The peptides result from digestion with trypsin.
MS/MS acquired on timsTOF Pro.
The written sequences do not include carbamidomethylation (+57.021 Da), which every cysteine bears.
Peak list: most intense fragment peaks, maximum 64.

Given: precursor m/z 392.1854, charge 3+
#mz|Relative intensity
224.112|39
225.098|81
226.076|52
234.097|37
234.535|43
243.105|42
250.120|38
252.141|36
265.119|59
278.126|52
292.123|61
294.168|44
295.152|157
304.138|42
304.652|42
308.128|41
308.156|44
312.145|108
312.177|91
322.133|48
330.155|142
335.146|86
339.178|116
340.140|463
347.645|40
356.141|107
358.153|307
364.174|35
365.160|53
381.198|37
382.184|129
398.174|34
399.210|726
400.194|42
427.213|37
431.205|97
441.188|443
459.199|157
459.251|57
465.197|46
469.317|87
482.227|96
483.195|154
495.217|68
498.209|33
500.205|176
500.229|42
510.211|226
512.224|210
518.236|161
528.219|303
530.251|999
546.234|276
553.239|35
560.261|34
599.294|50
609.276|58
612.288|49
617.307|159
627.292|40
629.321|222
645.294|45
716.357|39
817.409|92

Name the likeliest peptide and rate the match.
HGYTSVMSHR (confident, 99%)

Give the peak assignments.
y2 at 312.177, y3 at 399.210, y4 at 530.251, y5 at 629.321, y6 at 716.357, y7 at 817.409, b3 at 358.153, b4 at 459.199, b5 at 546.234, b6 at 645.294, y2-H2O at 294.168, y2-NH3 at 295.152, y3-H2O at 381.198, y3-NH3 at 382.184, y5-NH3 at 612.288, y7-H2O++ at 400.194, y8-NH3++ at 482.227, b3-H2O at 340.140, b4-H2O at 441.188, b5-H2O at 528.219, b6-H2O at 627.292, a3 at 330.155, a4 at 431.205, a5 at 518.236, a6 at 617.307, internal SH at 225.098, internal YT at 265.119, internal MSH at 356.141

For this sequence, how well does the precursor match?
Against the calculated m/z of 392.1856, the error is -0.5 ppm.

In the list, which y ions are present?
y2, y3, y4, y5, y6 and y7.

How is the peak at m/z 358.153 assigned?
The peak at m/z 358.153 is b3: the first 3 residues (HGY), charge 1+.

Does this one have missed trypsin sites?
Missed cleavages: none.